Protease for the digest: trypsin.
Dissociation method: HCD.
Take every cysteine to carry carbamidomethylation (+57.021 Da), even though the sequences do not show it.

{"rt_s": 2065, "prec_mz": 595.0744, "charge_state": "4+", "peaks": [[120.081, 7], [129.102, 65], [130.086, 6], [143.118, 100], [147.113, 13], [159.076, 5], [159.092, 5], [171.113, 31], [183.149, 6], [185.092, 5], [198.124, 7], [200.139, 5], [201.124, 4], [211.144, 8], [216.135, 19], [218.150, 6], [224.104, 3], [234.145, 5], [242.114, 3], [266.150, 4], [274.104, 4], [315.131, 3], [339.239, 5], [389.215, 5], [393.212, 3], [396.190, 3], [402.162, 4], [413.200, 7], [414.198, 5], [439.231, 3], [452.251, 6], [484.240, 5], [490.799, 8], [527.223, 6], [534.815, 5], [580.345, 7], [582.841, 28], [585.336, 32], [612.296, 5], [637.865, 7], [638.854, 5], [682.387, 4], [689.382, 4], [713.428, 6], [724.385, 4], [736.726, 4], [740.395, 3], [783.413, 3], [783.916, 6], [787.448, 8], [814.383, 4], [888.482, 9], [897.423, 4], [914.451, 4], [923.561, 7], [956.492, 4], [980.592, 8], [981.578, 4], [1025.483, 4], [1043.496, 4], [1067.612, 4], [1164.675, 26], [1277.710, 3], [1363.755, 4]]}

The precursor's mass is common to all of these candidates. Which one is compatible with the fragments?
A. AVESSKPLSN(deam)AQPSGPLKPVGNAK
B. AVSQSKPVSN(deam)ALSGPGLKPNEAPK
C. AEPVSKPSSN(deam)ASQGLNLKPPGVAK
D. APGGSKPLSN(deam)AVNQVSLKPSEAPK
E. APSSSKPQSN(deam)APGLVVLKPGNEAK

A
Matched ions (b and y): 16 for A, 2 for B, 4 for C, 1 for D and 3 for E.

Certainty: probable
Assignments: [(129.10, "y1-H2O"), (130.09, "y1-NH3"), (143.12, "a2"), (147.11, "y1"), (171.11, "b2"), (183.15, "internal PL-CO"), (185.09, "internal PS"), (198.12, "internal SK-H2O"), (200.14, "y2-H2O"), (201.12, "y2-NH3"), (211.14, "internal PL"), (216.14, "internal SK"), (218.15, "y2"), (224.10, "internal PSG-H2O"), (242.11, "internal PSG"), (274.10, "internal SN(deam)A"), (315.13, "internal N(deam)AQ"), (339.24, "internal KPL"), (389.22, "y4"), (402.16, "internal SN(deam)AQ"), (413.20, "internal PLSN(deam)"), (439.23, "internal PVGNA"), (452.25, "internal PSGPL"), (484.24, "internal PLSN(deam)A"), (490.80, "y10 2+"), (580.35, "internal PSGPLK"), (582.84, "y12 2+"), (585.34, "y6"), (612.30, "internal PLSN(deam)AQ"), (637.87, "y13-H2O 2+"), (682.39, "y14 2+"), (713.43, "y7"), (783.41, "y16 2+"), (888.48, "y18 2+"), (923.56, "y9"), (980.59, "y10"), (1067.61, "y11"), (1164.68, "y12"), (1363.76, "y14")]